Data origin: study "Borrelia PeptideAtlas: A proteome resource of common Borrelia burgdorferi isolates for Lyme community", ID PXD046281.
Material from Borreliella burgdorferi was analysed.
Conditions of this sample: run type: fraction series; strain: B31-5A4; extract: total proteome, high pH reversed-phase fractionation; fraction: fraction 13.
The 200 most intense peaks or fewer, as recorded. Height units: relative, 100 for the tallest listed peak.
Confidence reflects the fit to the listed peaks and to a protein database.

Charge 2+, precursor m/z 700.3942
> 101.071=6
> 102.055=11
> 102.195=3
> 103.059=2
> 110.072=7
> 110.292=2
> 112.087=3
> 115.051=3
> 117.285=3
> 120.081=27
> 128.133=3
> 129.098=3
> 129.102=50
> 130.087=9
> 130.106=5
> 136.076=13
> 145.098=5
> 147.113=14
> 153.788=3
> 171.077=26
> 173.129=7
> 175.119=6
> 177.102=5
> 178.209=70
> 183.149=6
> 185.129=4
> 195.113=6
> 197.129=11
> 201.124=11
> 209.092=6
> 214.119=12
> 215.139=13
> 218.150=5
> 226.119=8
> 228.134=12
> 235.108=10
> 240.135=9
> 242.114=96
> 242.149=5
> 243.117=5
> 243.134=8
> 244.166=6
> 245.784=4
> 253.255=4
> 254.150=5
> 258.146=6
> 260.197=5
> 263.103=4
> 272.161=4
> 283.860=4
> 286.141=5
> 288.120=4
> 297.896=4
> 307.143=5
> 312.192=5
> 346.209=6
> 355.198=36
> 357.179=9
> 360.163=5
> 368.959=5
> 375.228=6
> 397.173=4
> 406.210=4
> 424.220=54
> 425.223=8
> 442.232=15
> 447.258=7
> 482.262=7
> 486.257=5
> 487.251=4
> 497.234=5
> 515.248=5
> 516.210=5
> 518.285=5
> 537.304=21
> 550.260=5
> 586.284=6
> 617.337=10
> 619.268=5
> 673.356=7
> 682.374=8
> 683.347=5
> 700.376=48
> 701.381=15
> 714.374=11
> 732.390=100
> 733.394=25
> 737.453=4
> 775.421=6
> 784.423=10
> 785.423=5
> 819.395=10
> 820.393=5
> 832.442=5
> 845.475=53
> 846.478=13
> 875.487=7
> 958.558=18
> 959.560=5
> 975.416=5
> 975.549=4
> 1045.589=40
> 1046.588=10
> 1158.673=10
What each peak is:
- 129.102: y(1)-H2O
- 130.087: y(1)-NH3
- 130.106: y(1)-H2O iso1
- 147.113: y(1)
- 375.228: y(3)
- 424.220: b(4)-H2O
- 425.223: b(4)-H2O iso1
- 442.232: b(4)
- 447.258: b(8)-H2O 2+
- 732.390: y(6)
- 733.394: y(6) iso1
- 845.475: y(7)
- 846.478: y(7) iso1
- 958.558: y(8)
- 959.560: y(8) iso1
Ranking:
1) IVNDILKN(deam)NLN(deam)K: 70%
2) IVNDILKNN(deam)LN(deam)K: 25%
Observed mass: 1398.774 Da